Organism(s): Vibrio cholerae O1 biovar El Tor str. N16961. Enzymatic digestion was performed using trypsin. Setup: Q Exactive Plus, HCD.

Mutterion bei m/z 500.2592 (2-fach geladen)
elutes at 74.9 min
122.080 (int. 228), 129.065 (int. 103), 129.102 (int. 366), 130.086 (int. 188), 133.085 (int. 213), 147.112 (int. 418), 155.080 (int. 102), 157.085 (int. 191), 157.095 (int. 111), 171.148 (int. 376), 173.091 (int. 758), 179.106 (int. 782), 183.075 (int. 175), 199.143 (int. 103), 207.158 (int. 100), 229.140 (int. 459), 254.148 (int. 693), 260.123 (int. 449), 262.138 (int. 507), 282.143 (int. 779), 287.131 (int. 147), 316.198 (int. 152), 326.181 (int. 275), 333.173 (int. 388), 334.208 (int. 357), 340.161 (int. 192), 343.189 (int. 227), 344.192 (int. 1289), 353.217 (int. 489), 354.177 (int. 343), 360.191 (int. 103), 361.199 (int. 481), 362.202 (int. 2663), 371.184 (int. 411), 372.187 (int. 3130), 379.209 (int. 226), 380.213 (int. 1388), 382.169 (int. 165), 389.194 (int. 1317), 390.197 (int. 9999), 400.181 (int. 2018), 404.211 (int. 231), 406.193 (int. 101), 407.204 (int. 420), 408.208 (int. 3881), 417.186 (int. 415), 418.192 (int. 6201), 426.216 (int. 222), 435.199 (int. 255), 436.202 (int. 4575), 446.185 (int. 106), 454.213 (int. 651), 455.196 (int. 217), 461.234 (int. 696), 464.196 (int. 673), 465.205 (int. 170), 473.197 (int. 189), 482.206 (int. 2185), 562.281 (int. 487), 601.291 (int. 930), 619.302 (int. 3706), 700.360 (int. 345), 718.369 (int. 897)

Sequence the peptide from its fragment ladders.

The precursor, m/z 500.2592 with charge state 2+, has neutral mass 998.504 Da.

y ladder (C-terminus first), start = water + proton (19.018):
y1 147.112: +128.094 = K
y2 262.138: +115.026 = D
y3 333.173: +71.035 = A
y4 404.211: +71.038 = A
y5 461.234: +57.023 = G
y6 562.281: +101.047 = T
y7 619.302: +57.021 = G
y8 718.369: +99.067 = V
Delta mass, final y ion to intact peptide (MH+): 281.14 = an unassigned stretch

Reading from the N-terminal end, the b series starts at a proton (1.007):
b? 183.075: +182.068 = an unassigned stretch
b? 282.143: +99.068 = V

From these steps alone: [182.068 Da]VVGTGAADK.

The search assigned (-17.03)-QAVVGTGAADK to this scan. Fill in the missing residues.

182.068 = (-17.03)-QA (calculated 182.069)
Peptide mass: 998.503 Da (calculated).

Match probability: 99%
Fragment matches: 129.102 (y1-H2O), 130.086 (y1-NH3), 147.112 (y1), 155.080 (a2), 183.075 (b2), 254.148 (a3), 262.138 (y2), 282.143 (b3), 333.173 (y3), 404.211 (y4), 461.234 (y5), 562.281 (y6), 601.291 (y7-H2O), 619.302 (y7), 700.360 (y8-H2O), 718.369 (y8)